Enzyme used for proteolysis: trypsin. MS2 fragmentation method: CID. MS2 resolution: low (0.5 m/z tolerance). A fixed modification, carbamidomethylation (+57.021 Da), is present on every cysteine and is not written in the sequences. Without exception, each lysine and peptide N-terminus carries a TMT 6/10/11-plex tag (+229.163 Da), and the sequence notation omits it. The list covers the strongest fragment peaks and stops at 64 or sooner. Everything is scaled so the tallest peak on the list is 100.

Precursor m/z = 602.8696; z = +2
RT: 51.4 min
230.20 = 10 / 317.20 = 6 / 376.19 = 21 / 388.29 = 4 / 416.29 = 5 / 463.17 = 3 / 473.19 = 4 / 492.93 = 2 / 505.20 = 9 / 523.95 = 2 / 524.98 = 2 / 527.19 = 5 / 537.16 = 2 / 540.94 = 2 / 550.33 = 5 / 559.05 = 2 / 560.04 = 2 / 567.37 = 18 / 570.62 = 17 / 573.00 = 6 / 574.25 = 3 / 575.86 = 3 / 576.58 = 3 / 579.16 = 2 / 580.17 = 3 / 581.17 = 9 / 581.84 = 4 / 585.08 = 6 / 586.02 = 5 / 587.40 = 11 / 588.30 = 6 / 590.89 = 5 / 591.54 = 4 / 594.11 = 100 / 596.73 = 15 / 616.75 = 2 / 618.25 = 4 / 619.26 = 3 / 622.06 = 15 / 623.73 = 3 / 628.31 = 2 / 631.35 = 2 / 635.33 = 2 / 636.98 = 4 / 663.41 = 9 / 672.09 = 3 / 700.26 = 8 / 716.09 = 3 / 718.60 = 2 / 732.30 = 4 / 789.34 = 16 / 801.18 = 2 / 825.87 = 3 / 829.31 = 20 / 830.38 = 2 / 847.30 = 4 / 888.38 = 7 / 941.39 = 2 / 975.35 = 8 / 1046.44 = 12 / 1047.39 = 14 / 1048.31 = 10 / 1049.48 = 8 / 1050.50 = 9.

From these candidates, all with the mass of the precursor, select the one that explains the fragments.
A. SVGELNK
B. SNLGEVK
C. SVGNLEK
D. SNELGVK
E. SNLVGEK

The peptide is SVGNLEK (C).

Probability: 99%
Peaks accounted for: 317.20 b(1), 376.19 y(1), 388.29 a(2), 416.29 b(2), 473.19 b(3), 505.20 y(2), 594.11 precursor-18^2, 618.25 y(3), 700.26 b(5), 732.30 y(4), 789.34 y(5), 829.31 b(6), 830.38 b(6) M+1, 888.38 y(6)